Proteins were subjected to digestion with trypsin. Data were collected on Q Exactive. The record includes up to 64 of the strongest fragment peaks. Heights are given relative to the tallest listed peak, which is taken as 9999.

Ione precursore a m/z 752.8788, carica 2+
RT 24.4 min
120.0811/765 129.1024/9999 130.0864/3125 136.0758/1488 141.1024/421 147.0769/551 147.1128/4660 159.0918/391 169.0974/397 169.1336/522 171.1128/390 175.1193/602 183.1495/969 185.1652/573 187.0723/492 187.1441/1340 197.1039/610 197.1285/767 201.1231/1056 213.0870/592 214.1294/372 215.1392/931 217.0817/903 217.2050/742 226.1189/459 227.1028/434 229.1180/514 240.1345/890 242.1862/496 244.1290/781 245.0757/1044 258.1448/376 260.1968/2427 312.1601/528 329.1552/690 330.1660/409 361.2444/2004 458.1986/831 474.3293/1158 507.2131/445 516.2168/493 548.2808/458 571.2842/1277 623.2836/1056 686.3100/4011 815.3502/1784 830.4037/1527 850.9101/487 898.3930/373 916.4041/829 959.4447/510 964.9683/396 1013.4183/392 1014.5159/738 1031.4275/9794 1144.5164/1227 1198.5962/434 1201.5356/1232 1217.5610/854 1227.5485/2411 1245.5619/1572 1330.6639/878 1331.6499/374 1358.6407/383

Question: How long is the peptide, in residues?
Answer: It has 13 residues.

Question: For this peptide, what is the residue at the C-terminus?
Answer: It is lysine (K).

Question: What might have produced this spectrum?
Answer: GRDEIDETDITIK (secure, 99%)

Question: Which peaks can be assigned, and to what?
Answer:
- 147.11: y1
- 260.20: y2
- 361.24: y3
- 474.33: y4
- 214.13: b2
- 329.16: b3
- 458.20: b4
- 571.28: b5
- 686.31: b6
- 815.35: b7
- 916.40: b8
- 1031.43: b9
- 516.22: b9 2+
- 1144.52: b10
- 1245.56: b11
- 623.28: b11 2+
- 1358.64: b12
- 129.10: y1-H2O
- 130.09: y1-NH3
- 242.19: y2-H2O
- 197.10: b2-NH3
- 898.39: b8-H2O
- 1013.42: b9-H2O
- 507.21: b9-H2O 2+
- 1227.55: b11-H2O
- 1217.56: a11
- 187.14: internal-IT-CO
- 197.13: internal-IT-H2O
- 201.12: internal-ID-CO
- 215.14: internal-IT
- 217.08: internal-TD
- 229.12: internal-ID
- 245.08: internal-DE
- 330.17: internal-TDI